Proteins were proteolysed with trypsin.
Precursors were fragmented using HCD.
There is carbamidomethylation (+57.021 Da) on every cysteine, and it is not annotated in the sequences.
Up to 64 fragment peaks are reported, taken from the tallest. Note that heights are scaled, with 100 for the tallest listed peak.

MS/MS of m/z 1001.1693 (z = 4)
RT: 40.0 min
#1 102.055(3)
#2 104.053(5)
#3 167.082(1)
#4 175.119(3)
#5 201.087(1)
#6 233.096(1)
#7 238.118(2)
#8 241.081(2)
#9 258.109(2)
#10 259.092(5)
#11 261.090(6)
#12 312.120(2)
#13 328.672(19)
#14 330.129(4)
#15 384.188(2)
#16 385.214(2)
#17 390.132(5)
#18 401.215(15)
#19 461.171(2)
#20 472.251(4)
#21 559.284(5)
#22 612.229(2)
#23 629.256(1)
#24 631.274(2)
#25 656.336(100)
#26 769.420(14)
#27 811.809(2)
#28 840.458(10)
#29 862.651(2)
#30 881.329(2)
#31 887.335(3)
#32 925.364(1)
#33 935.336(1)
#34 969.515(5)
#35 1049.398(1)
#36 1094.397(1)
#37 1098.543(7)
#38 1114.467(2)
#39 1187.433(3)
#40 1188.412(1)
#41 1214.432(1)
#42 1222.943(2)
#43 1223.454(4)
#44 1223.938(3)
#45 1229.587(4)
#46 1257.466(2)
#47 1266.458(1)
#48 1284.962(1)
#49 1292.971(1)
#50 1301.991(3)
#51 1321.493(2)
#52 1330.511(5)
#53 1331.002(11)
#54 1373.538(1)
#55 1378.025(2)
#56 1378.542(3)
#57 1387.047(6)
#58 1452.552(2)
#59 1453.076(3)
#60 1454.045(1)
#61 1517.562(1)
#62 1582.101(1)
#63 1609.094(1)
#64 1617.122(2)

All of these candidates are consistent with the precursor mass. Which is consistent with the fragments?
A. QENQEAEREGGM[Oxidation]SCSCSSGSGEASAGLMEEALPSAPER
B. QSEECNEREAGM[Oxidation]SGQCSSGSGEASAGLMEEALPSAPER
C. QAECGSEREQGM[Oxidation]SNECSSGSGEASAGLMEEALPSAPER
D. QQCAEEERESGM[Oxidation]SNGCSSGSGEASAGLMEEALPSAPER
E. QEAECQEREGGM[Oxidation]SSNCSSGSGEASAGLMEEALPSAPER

(A)
Compare the matched b and y ions: 25 for A, 22 for B, 22 for C, 22 for D and 23 for E.

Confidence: 0.99
Explained peaks: 175.12 -> y1 +R | 401.22 -> y3 +PE | 472.25 -> y4 +A | 559.28 -> y5 +S | 656.34 -> y6 +P | 328.67 -> y6++ | 769.42 -> y7 +L | 385.21 -> y7++ | 840.46 -> y8 +A | 1098.54 -> y10 +EE | 1229.59 -> y11 +M | 258.11 -> b2 +QE | 629.26 -> b5 +NQE | 1114.47 -> b9 | 811.81 -> b14++ | 935.34 -> b16++ +SC | 1094.40 -> b20++ | 1187.43 -> b22++ +GE | 1222.94 -> b23++ +A | 1266.46 -> b24++ +S | 1301.99 -> b25++ +A | 1330.51 -> b26++ +G | 1387.05 -> b27++ +L | 1452.55 -> b28++ +M | 1617.12 -> b31++ +EEA | 384.19 -> y3-NH3 | 241.08 -> b2-NH3 | 612.23 -> b5-NH3 | 1214.43 -> b23-NH3++ | 1257.47 -> b24-H2O++ | 1292.97 -> b25-H2O++ | 1321.49 -> b26-H2O++ | 1378.03 -> b27-H2O++ | 1378.54 -> b27-NH3++ | 201.09 -> internal EA | 233.10 -> internal ME-CO | 259.09 -> internal EE | 261.09 -> internal ME | 312.12 -> internal EAE-H2O | 330.13 -> internal EAE | 390.13 -> internal MEE | 461.17 -> internal MEEA | 102.06 -> Imm-E | 104.05 -> Imm-M | 1223.45 -> b23++ isotope | 1331.00 -> b26++ isotope